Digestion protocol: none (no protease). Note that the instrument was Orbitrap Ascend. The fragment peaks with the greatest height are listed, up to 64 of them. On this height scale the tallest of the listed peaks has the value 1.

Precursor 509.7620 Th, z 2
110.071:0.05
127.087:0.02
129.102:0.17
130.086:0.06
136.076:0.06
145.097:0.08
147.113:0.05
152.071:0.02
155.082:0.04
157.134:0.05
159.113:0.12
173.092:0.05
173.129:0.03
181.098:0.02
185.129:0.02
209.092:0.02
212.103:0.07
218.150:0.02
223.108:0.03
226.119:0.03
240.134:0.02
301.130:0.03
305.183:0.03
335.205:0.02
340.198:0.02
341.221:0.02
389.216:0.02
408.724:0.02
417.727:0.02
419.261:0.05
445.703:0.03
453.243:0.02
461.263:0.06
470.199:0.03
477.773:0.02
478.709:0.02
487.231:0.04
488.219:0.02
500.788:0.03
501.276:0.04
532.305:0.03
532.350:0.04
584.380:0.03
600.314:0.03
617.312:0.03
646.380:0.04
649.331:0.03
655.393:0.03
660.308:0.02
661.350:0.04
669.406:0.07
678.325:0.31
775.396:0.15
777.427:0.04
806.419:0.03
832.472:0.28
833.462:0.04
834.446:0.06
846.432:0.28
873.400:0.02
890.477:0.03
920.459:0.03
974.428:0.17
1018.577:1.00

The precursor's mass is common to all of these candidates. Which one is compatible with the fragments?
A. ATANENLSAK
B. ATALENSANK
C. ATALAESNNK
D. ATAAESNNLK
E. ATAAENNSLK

Candidate A.

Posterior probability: 99%
Fragment assignments:
* 129.10 = y1-H2O
* 130.09 = y1-NH3
* 145.10 = a2
* 147.11 = y1
* 155.08 = b2-H2O
* 173.09 = b2
* 218.15 = y2
* 226.12 = b3-H2O
* 305.18 = y3
* 532.31 = y5
* 661.35 = y6
* 775.40 = y7
* 846.43 = y8